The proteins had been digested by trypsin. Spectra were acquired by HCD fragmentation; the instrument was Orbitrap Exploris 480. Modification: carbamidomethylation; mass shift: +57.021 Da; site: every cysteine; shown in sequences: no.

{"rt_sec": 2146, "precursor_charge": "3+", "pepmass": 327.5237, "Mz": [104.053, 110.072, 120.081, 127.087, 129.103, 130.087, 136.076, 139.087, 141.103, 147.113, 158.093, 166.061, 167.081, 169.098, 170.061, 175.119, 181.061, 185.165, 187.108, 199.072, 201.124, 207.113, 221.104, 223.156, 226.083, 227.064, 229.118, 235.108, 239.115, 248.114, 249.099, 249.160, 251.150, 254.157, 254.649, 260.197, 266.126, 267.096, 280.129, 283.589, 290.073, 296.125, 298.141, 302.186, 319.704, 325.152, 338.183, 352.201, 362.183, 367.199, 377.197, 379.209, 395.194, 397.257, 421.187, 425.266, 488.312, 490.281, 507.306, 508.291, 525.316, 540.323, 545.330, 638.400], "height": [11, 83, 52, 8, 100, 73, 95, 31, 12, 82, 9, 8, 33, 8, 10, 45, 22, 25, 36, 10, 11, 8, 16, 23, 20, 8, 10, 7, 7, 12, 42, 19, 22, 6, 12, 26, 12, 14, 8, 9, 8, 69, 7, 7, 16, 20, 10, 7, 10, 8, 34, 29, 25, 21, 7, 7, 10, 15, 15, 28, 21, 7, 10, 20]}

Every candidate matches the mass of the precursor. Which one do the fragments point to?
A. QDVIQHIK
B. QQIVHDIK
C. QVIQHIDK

A, i.e. QDVIQHIK.

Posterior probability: 99%
Ion assignments: 129.103 (y1-H2O) | 110.072 (H immonium) | 147.113 (y1) | 130.087 (y1-NH3) | 379.209 (int IQH) | 508.291 (y4-NH3) | 260.197 (y2) | 397.257 (y3) | 525.316 (y4) | 325.152 (b3-H2O) | 226.083 (b2-H2O) | 638.400 (y5) | 319.704 (y5++) | 507.306 (y4-H2O) | 254.649 (y4-NH3++) | 227.064 (b2-NH3)